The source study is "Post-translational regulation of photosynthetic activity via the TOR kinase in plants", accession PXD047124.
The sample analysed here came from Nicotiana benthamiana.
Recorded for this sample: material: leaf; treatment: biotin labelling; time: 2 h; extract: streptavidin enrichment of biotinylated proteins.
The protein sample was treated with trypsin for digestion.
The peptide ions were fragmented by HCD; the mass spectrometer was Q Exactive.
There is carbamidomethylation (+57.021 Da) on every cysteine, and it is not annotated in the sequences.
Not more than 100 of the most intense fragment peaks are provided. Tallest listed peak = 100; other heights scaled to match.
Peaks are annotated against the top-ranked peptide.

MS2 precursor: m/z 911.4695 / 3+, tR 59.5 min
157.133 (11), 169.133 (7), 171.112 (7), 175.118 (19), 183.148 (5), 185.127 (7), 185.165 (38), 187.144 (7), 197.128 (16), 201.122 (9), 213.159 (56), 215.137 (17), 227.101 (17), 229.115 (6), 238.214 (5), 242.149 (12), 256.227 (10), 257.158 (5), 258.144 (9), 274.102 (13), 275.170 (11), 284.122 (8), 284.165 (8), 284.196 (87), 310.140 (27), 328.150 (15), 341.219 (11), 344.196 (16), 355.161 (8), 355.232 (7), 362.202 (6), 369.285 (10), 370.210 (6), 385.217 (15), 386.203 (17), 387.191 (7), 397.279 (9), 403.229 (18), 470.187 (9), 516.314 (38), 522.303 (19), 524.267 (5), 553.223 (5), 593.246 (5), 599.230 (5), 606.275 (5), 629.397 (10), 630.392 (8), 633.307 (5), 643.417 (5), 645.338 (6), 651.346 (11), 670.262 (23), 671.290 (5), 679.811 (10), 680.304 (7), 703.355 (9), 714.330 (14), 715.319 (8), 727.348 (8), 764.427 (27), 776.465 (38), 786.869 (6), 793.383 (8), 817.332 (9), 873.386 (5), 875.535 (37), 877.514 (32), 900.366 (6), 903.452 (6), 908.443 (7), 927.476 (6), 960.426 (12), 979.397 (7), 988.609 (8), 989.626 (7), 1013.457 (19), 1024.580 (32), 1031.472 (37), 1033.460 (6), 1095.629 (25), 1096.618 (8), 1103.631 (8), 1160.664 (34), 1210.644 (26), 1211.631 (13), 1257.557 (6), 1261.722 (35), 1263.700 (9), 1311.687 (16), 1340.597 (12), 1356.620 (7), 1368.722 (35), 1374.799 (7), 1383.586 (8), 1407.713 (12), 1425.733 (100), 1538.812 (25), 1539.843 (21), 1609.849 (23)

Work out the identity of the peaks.
275.170 y(2) +QK
403.229 y(3) +Q
516.314 y(4) +L
629.397 y(5) +I
776.465 y(6) +F
875.535 y(7) +V
988.609 y(8) +I
1103.631 y(9) +D
1160.664 y(10) +G
1261.722 y(11) +T
1374.799 y(12) +I
215.137 b(2) +IT
362.202 b(3) +F
960.426 b(9)
1031.472 b(10) +A
1257.557 b(12) +PE
257.158 y(2)-H2O
258.144 y(2)-NH3
385.217 y(3)-H2O
386.203 y(3)-NH3
197.128 b(2)-H2O
344.196 b(3)-H2O
1013.457 b(10)-H2O
1340.597 b(13)-H2O
187.144 a(2)
274.102 internal-TGD
284.122 internal-PGE
310.140 internal-PET-H2O
328.150 internal-PET
355.161 internal-PGEA
355.232 internal-ILQ
370.210 internal-LQQ
470.187 internal-PGEAD
599.230 internal-PGEADE

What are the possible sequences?
ITFPGEADEAPETITGDIVFILQQK 99%

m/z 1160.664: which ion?
What appears at m/z 1160.664 is y(10), namely the last 10 residues (GDIVFILQQK), charge 1+.